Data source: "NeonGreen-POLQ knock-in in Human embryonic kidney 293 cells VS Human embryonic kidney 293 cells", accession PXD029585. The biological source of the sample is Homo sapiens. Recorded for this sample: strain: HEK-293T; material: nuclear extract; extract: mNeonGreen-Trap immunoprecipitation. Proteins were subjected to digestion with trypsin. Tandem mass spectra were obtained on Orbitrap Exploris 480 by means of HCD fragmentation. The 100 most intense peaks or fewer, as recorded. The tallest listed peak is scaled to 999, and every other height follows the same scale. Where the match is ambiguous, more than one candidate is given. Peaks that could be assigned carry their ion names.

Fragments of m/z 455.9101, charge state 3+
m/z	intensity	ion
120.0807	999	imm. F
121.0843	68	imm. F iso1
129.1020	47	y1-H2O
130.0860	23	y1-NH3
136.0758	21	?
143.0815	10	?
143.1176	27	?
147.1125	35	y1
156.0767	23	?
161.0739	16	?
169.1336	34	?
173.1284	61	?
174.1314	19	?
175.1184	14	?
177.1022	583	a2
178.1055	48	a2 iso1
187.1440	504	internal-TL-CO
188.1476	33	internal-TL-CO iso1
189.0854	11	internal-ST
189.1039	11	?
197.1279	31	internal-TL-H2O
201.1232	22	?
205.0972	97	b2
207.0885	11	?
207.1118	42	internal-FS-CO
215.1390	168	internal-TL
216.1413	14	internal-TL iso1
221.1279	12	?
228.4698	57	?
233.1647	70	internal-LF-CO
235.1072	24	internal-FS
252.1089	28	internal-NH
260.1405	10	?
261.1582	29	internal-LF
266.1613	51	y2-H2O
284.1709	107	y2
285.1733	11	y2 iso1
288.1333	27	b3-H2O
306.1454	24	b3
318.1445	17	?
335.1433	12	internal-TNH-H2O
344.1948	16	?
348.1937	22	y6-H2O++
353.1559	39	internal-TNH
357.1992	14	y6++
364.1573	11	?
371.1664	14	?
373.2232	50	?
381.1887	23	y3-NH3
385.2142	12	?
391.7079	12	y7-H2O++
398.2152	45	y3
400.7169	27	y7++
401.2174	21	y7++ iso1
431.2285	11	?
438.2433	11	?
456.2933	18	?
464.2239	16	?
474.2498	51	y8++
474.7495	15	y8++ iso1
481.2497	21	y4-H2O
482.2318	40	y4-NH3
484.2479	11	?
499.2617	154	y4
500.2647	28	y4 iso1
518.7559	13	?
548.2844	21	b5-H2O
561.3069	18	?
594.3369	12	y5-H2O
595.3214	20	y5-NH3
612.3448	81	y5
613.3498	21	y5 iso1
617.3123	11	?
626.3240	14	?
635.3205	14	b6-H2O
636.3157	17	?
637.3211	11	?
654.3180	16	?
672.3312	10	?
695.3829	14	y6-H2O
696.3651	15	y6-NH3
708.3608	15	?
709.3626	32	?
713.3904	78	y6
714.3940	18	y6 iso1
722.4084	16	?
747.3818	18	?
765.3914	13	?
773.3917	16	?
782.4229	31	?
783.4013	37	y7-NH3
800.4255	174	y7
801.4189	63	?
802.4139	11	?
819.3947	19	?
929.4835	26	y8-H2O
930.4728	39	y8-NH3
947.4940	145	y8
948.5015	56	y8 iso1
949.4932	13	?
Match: GFTLFSTLTNHK (confidence 99%)
Mods: none
Share of listed intensity explained: 83%
From protein: Zinc finger protein 680 (ZNF680, Q8NEM1)
Location: 442-453
Observed mass: 1364.708 Da
Stretches of unproven order: G1-F2